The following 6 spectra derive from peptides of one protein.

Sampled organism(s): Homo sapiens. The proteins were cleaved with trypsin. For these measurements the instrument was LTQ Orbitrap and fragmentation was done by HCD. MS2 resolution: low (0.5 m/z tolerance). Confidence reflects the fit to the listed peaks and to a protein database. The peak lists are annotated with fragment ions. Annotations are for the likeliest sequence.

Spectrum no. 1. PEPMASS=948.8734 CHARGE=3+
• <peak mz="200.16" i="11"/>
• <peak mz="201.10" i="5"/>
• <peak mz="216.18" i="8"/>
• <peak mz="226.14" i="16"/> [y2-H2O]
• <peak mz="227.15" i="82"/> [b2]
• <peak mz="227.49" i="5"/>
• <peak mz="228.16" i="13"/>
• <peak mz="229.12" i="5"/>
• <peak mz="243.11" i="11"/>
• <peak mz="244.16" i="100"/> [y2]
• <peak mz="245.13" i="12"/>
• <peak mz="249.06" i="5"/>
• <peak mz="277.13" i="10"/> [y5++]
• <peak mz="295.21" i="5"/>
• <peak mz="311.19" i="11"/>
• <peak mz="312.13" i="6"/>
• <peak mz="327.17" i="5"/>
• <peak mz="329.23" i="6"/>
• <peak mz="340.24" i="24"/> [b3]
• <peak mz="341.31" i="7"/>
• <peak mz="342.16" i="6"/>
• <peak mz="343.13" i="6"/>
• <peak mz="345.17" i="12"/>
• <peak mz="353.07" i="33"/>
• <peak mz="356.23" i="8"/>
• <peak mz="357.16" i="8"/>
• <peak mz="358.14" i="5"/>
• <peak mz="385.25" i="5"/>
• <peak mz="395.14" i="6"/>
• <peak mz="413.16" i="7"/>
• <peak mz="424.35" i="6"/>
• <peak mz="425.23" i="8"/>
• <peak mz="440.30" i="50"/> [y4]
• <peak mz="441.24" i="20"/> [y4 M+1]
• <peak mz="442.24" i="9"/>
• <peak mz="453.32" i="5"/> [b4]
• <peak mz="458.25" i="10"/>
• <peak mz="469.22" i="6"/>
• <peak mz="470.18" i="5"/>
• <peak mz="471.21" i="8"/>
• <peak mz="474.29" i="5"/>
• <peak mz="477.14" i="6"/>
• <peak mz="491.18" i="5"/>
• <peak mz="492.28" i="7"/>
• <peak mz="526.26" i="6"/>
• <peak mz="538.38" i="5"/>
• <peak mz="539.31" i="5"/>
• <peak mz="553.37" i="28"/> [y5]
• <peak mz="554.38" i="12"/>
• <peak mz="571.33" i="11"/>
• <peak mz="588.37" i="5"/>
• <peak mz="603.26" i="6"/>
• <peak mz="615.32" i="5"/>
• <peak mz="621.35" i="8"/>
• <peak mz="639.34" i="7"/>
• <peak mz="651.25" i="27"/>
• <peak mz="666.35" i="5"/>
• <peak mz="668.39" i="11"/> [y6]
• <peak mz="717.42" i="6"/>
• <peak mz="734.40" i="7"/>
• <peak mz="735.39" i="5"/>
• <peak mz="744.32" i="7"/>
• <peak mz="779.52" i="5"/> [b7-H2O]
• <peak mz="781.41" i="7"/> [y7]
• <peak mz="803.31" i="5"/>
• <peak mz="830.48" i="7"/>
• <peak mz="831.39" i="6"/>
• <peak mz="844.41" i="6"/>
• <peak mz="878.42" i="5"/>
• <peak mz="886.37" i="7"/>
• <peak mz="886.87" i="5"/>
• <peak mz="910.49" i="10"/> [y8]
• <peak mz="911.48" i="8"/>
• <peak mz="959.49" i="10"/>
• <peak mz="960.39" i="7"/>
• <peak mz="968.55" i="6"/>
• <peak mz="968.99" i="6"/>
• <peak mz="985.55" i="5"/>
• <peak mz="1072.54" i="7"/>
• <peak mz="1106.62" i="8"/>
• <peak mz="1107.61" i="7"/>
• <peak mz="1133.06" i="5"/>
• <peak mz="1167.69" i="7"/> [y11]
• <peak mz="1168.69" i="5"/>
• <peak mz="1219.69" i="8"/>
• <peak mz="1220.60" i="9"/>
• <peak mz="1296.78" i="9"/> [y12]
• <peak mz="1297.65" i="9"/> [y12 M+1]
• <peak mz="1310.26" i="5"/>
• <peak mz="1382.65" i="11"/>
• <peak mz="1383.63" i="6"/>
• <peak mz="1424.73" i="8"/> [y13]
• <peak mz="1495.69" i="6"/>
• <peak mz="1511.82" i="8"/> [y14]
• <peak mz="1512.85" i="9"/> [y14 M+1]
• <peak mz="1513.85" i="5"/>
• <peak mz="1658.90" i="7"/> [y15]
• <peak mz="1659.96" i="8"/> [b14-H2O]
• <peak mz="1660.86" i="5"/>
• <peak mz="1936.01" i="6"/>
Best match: LIILENTIYLFSKEGSIEIDIPVPK
ID confidence: confident, 99%

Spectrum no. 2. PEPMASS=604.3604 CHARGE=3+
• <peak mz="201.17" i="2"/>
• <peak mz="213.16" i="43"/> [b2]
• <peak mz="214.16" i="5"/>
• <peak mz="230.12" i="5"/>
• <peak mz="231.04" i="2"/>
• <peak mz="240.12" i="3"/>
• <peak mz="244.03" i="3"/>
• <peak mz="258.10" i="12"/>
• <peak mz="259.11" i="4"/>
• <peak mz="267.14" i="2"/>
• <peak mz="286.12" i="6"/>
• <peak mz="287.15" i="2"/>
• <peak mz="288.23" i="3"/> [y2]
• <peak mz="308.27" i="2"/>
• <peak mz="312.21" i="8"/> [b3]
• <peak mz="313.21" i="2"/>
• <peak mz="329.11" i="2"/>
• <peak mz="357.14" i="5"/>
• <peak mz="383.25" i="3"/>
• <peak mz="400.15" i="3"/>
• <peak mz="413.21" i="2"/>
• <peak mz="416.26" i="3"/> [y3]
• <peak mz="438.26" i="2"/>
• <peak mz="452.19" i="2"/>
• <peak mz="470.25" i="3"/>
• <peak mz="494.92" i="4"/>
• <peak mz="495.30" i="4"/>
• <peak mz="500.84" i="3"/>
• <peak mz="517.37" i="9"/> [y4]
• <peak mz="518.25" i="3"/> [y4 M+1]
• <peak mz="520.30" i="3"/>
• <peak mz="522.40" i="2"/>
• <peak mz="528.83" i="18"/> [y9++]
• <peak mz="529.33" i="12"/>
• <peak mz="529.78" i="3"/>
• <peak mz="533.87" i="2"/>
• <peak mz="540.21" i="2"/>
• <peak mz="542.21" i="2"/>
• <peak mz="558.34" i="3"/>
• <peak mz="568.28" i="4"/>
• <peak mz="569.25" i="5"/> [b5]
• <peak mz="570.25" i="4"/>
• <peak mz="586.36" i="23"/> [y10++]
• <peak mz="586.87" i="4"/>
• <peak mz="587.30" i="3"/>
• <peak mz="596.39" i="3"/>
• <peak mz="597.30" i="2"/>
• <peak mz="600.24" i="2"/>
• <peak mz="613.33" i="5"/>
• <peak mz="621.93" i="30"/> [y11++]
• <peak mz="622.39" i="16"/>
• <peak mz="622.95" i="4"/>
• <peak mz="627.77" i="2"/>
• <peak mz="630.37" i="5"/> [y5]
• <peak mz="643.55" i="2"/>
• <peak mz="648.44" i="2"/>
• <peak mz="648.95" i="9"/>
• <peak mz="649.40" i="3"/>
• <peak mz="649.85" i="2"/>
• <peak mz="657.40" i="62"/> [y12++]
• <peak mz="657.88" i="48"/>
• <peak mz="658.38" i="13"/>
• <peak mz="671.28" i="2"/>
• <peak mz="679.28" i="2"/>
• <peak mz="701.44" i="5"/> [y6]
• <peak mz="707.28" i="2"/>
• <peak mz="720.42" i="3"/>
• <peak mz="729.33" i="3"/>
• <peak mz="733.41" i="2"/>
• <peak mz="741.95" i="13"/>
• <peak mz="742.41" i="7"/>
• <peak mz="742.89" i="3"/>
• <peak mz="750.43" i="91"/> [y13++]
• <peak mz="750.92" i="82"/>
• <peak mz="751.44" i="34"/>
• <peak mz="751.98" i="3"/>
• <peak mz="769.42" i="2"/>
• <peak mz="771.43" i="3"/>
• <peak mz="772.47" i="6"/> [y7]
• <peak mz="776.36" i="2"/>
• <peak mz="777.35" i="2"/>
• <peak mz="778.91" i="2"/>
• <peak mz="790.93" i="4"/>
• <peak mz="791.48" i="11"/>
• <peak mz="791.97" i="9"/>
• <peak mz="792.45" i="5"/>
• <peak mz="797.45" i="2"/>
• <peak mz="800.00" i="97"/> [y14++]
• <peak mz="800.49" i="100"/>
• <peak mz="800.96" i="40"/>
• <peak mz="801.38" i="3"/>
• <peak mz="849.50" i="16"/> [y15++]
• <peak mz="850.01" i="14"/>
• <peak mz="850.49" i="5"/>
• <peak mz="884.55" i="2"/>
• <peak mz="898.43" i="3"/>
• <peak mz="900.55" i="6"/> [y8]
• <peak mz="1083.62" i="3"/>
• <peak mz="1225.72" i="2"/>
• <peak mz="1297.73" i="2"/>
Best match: LVVWAADRQAALTKLR
ID confidence: confident, 99%

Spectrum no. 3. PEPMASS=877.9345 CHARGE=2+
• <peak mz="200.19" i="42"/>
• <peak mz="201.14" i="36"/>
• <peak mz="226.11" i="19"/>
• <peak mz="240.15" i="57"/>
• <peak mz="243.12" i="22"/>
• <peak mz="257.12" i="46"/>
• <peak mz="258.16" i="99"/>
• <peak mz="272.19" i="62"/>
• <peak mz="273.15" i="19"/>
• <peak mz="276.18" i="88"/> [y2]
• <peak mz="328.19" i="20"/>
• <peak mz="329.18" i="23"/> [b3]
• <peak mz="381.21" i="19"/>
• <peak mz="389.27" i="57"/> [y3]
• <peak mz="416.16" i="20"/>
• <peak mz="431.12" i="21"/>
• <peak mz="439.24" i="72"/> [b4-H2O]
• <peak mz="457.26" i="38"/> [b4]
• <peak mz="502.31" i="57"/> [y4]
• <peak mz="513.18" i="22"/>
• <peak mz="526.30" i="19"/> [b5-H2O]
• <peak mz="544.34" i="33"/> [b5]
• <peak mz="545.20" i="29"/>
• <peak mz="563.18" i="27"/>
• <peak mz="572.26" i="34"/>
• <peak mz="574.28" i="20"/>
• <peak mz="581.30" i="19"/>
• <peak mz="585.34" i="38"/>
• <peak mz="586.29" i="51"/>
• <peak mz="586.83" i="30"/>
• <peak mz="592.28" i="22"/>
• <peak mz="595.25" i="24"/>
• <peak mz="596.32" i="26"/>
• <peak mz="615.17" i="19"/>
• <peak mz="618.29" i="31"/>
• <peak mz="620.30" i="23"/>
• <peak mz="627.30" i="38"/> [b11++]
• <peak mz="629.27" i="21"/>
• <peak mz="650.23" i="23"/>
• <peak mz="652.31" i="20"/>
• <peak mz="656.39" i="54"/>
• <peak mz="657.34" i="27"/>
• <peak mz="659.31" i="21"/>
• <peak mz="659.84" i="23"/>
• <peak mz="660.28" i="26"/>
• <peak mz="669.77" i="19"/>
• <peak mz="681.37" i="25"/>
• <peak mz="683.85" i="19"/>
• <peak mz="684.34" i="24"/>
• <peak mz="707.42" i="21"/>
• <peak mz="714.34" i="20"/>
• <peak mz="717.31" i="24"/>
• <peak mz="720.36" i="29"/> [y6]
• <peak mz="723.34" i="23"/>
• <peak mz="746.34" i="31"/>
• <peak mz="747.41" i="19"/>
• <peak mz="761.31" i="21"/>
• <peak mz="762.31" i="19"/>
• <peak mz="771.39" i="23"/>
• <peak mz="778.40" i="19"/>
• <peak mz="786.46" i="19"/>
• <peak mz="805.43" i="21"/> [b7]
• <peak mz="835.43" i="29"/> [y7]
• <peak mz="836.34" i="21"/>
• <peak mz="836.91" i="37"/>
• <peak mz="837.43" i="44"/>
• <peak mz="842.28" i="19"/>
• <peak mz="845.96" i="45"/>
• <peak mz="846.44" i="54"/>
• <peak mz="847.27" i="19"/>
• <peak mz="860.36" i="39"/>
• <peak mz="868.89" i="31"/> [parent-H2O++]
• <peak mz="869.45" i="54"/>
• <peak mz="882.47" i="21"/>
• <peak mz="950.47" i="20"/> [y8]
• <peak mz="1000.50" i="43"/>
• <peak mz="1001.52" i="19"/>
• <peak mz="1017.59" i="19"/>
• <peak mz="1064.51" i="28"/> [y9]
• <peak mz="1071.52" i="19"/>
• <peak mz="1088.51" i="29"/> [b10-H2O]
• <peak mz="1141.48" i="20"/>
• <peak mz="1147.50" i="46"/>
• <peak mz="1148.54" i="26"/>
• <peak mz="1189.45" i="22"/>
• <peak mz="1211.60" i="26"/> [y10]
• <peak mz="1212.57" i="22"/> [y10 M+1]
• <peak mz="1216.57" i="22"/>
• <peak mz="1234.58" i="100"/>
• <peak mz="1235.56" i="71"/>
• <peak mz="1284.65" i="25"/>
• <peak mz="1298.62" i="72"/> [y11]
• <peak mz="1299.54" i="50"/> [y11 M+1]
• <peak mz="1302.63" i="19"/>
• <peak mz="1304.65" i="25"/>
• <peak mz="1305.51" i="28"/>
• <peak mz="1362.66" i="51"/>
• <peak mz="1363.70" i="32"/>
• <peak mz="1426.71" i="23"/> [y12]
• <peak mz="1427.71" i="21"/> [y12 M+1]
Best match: EAKKSFNDDAM[Oxidation]LIEK
ID confidence: confident, 99%

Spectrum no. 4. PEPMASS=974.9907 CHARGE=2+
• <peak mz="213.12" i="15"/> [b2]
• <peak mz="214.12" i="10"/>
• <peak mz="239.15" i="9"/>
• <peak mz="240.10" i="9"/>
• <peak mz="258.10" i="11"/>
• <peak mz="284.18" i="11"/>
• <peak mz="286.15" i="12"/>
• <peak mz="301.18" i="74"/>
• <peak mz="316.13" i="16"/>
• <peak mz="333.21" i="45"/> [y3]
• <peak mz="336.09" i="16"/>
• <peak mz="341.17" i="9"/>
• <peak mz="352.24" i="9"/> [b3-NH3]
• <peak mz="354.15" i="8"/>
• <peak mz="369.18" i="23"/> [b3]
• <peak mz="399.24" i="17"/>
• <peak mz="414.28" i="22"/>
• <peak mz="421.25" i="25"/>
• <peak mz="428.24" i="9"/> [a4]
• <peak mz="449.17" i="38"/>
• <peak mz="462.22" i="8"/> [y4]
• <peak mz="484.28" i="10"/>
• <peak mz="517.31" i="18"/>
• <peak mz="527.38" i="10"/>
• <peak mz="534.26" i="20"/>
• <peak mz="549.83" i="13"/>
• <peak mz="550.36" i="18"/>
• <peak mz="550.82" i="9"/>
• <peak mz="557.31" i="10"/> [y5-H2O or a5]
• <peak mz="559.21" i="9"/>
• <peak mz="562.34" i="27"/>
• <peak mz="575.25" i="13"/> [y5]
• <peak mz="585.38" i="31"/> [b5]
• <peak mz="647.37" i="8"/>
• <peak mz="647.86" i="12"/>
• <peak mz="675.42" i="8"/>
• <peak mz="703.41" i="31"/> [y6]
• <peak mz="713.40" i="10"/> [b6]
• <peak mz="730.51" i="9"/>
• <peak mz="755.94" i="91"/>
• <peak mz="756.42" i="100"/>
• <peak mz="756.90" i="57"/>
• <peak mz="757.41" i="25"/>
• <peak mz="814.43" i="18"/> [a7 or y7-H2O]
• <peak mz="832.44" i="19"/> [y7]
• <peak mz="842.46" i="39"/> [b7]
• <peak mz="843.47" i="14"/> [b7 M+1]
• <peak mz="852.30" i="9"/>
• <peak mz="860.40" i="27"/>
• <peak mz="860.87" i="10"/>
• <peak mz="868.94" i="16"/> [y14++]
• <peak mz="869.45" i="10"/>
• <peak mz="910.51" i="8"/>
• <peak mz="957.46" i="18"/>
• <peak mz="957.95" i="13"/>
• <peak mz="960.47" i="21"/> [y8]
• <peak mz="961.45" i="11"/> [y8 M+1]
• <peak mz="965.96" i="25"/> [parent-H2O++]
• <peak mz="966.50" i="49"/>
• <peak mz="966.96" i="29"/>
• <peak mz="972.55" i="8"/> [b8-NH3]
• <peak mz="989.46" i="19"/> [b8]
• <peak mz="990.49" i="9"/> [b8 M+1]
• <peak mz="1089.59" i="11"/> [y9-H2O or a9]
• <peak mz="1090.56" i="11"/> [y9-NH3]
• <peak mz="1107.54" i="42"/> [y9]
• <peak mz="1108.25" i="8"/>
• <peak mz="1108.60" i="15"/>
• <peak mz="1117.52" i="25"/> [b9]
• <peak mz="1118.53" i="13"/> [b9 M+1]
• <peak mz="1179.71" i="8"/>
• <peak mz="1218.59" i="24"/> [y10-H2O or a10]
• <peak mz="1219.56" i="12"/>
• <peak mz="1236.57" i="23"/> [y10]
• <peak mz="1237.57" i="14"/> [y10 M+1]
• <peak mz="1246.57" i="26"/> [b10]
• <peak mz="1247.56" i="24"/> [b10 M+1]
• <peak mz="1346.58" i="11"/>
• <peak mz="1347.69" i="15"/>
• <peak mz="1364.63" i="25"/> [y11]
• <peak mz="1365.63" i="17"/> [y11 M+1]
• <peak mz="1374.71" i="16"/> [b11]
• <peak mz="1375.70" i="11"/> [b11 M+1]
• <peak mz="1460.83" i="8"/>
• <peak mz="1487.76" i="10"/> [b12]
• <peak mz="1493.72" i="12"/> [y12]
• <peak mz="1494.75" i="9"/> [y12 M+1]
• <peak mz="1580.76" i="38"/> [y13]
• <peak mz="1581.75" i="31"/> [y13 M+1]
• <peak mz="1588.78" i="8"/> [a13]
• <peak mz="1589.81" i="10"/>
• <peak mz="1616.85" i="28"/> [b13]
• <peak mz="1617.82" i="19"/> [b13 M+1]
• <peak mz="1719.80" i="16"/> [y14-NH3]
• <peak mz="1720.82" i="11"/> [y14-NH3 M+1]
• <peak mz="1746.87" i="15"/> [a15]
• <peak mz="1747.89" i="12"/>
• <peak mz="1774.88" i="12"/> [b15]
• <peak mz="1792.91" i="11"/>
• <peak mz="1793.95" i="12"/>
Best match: IVRSEQEFQEQLESAR
ID confidence: confident, 99%

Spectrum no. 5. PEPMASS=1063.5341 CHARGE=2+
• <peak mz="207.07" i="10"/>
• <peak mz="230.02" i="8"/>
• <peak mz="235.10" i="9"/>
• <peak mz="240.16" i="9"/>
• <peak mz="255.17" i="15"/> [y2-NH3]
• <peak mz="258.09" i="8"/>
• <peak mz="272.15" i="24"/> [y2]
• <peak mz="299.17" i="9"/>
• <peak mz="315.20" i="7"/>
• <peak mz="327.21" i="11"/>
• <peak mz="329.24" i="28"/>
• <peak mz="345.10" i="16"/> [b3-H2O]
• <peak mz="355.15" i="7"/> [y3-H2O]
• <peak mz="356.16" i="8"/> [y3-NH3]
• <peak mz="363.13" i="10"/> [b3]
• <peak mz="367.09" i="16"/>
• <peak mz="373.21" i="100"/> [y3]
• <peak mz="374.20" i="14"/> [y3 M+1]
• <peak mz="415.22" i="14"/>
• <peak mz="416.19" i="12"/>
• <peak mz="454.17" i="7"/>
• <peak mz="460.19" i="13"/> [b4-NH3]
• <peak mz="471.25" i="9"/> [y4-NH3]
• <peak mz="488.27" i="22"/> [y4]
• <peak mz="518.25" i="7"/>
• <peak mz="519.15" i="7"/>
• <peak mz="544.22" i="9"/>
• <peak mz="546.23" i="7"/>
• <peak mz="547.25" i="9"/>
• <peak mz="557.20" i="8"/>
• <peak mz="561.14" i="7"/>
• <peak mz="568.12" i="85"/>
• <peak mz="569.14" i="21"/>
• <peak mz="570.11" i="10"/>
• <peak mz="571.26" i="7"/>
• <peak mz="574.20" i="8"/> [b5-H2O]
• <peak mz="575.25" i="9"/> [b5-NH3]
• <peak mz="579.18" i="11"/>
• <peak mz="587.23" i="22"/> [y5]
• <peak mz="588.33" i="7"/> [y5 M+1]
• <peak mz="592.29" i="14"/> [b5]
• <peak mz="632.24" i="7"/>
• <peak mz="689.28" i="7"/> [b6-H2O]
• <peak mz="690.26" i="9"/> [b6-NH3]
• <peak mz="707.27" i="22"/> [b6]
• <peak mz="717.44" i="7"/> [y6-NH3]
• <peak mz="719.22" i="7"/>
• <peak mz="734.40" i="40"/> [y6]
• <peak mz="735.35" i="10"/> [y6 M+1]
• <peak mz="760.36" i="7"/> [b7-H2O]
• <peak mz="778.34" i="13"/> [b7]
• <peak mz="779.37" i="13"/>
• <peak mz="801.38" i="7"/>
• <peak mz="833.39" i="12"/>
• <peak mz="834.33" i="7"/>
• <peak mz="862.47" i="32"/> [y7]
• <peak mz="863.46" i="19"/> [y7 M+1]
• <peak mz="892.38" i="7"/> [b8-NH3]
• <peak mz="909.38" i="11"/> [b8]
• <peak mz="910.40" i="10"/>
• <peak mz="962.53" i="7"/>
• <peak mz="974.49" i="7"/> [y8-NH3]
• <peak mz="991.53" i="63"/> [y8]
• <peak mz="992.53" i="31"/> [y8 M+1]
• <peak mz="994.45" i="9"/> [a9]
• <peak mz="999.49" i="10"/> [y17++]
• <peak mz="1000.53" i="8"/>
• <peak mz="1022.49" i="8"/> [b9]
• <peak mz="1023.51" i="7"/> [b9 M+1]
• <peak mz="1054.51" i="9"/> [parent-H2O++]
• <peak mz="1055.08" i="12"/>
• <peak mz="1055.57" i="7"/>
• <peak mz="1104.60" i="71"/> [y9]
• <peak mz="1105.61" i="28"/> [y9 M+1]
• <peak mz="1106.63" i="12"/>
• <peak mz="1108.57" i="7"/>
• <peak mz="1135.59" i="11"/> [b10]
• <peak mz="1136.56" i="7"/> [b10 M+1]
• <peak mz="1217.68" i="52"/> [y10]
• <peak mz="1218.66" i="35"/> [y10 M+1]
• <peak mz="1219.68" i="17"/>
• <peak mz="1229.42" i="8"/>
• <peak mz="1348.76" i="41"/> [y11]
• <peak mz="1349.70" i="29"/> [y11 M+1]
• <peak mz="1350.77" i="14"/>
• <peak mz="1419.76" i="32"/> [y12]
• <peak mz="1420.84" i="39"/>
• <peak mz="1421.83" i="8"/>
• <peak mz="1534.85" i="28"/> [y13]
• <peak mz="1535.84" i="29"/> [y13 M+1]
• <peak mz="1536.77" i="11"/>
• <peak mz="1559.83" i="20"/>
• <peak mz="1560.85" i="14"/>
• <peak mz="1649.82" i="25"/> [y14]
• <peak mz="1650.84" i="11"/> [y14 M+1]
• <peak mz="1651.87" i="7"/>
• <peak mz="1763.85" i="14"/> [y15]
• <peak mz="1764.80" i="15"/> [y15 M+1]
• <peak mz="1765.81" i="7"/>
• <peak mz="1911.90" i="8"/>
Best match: KSFNDDAMLIEKFVDTPR
ID confidence: confident, 99%

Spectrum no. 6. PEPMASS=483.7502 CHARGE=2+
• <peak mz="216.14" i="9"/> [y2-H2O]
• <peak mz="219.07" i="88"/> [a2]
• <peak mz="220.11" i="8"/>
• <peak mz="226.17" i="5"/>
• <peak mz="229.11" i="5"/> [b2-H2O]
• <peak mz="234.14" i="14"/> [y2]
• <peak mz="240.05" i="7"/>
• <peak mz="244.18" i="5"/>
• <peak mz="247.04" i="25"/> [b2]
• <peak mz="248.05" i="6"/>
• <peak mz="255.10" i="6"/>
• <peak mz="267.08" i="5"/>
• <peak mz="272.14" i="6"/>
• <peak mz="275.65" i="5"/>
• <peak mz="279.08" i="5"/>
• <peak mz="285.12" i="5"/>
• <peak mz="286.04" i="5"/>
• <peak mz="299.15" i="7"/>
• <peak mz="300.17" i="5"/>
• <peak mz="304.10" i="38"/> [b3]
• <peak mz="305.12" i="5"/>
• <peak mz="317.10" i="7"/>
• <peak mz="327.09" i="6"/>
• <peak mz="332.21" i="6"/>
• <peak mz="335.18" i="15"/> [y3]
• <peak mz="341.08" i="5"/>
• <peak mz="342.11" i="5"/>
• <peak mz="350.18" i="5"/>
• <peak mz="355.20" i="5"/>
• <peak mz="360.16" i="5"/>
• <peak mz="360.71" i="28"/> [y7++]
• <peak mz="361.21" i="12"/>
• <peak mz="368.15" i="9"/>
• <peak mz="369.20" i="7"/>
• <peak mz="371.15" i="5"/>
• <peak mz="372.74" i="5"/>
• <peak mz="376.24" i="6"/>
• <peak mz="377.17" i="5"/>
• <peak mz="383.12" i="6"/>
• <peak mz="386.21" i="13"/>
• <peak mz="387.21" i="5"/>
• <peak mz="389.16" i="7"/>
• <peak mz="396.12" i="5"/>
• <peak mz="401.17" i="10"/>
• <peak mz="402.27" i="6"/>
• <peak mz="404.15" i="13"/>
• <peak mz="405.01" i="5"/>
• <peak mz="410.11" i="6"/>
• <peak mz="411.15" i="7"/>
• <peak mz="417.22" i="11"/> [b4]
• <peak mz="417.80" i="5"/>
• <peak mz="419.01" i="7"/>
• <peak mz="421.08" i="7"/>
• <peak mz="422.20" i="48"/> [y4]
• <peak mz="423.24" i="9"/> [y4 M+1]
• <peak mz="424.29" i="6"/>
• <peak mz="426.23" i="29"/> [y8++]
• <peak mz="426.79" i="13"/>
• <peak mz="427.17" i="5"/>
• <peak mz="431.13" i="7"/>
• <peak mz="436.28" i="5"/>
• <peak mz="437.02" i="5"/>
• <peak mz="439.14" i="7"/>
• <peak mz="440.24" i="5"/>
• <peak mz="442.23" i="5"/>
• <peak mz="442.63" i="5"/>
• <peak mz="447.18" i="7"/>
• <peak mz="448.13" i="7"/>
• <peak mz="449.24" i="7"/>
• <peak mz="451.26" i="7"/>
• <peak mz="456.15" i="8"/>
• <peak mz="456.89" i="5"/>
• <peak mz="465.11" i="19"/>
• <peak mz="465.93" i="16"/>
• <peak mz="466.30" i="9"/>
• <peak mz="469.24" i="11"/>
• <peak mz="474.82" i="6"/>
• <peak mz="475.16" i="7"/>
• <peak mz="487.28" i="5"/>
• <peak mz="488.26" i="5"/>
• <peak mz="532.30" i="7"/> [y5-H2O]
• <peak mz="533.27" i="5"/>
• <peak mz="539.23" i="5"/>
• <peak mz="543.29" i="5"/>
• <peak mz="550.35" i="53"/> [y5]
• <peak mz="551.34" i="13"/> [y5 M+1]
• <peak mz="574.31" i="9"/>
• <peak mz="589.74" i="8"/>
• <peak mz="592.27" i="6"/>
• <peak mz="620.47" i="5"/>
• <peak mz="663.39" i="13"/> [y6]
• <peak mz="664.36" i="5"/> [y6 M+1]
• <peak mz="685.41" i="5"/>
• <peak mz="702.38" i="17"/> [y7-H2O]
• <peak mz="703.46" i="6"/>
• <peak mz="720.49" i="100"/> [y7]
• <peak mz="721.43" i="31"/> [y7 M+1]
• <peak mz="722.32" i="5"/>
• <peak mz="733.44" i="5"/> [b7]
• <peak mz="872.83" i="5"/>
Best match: DMGIKSTSK
ID confidence: confident, 99%

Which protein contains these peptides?
Methylcrotonoyl-CoA carboxylase subunit alpha, mitochondrial (MCCC1, Q96RQ3).

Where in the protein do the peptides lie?
DMGIKSTSK (159-167), IVRSEQEFQEQLESAR (217-232), EAKKSFNDDAMLIEK (234-248), KSFNDDAMLIEKFVDTPR (237-254), LVVWAADRQAALTKLR (437-452), LIILENTIYLFSKEGSIEIDIPVPK (611-635).

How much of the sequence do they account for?
Residue count: 87 covered of 725 total (12%).